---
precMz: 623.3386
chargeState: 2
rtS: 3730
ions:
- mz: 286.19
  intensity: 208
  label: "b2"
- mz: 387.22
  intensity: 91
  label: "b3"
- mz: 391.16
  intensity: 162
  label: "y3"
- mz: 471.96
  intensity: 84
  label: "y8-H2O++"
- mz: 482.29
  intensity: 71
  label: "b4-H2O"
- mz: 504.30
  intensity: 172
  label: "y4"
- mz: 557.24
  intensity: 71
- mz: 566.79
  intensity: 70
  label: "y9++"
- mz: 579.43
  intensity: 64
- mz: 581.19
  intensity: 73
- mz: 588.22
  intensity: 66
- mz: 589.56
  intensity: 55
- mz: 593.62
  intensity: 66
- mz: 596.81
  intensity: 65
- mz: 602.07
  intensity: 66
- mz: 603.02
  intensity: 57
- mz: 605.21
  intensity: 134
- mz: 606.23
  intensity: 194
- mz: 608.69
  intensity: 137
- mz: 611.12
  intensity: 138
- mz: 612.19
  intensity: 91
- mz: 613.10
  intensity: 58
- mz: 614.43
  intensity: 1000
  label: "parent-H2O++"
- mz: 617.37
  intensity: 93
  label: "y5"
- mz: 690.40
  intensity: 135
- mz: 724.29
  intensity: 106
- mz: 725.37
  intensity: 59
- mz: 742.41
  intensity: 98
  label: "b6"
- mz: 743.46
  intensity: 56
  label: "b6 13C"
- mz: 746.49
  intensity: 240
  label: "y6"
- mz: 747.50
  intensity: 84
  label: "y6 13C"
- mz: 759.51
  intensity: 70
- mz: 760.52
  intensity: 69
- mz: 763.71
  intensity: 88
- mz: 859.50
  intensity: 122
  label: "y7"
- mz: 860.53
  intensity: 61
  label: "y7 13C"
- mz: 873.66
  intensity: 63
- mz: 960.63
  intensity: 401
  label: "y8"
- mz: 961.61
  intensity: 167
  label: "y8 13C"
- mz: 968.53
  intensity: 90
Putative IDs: {"ID[Carbamidomethyl]TIEIITDR": 0.55, "[Carbamidomethyl]-IDTIEIITDR": 0.35}
Taxon: Rattus norvegicus

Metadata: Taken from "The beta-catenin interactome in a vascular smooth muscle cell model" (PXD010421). Organism: Rattus norvegicus. Recorded for this sample: strain: A10 (ATCC CRL-1476); material: aortic vascular smooth muscle cells; medium: high glucose DMEM with 10% fetal bovine serum; treatment: anti-beta-catenin antibody pull-down; extract: immunoprecipitate eluate. Protease: trypsin. The instrument was LTQ Orbitrap Elite, and the fragmentation method was CID. Fragments were measured at unit resolution, so match them within 0.5 m/z.